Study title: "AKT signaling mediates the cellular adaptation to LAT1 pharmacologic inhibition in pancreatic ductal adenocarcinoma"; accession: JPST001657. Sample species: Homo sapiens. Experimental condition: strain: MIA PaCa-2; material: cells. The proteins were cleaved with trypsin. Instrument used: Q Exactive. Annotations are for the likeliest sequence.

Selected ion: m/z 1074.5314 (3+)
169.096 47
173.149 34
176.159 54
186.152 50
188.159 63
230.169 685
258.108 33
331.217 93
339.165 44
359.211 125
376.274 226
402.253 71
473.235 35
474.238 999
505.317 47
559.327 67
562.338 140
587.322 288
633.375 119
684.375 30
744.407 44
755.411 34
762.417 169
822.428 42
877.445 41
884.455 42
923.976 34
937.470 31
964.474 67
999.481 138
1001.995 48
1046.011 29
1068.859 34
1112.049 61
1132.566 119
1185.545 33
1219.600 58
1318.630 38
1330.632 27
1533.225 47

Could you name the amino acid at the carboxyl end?
K (lysine).

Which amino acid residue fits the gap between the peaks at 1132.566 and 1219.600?
They sit 87.034 apart, and that matches serine (S) (residue mass 87.032).

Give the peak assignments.
m/z 169.096: int. PA
m/z 230.169: cleaved tag
m/z 258.108: int. EAG
m/z 331.217: a1
m/z 359.211: b1
m/z 376.274: y1
m/z 474.238: b2
m/z 505.317: y2
m/z 559.327: a3
m/z 562.338: y3
m/z 587.322: b3
m/z 633.375: y4
m/z 684.375: b4
m/z 744.407: y5-H2O
m/z 755.411: b5
m/z 762.417: y5
m/z 822.428: b11(2+)
m/z 877.445: y6
m/z 884.455: b6
m/z 937.470: b13(2+)
m/z 964.474: y7
m/z 999.481: b7
m/z 1001.995: b14(2+)
m/z 1068.859: p-NH3(3+)
m/z 1112.049: y17(2+)
m/z 1132.566: y9
m/z 1185.545: b9
m/z 1219.600: y10
m/z 1330.632: b21(2+)

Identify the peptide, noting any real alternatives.
[TMT6plex]-EDLPAEN[Deamidated]GETK[TMT6plex]TEESPASDEAGEK[TMT6plex] - almost certain, 99%